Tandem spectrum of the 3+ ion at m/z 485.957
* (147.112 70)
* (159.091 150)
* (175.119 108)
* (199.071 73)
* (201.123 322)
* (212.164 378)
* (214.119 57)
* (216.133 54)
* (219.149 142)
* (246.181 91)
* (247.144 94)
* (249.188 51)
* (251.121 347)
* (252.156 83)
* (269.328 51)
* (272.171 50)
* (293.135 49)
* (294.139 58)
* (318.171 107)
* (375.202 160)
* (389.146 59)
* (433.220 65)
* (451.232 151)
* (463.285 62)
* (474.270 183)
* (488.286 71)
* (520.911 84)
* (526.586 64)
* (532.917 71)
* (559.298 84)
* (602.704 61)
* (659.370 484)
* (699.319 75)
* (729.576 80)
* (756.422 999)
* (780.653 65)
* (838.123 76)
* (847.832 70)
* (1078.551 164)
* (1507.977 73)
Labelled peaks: 756.422 [y7]; 659.370 [y6]; 474.270 [b4]; 375.202 [int FLN]; 219.149 [a2]; 247.144 [b2]; 488.286 [int FLNI]; 147.112 [y1]; 216.133 [y2-18]
Match: VFLNILPPLTNSK
Match probability: 0.90
Explained intensity: 41%
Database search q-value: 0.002
Organism: Mus musculus
Precursor neutral mass: 1454.849 Da

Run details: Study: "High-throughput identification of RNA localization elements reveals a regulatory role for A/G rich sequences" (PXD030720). Organism of origin: Mus musculus. The sample: material: RNA pull-down eluate from differentiated neuronal cell lysate; extract: desthiobiotinylated RNA affinity purification. Digest: trypsin. Acquired on Q Exactive HF. Where isotope peaks gave a fragment's charge, it was converted to its singly charged m/z.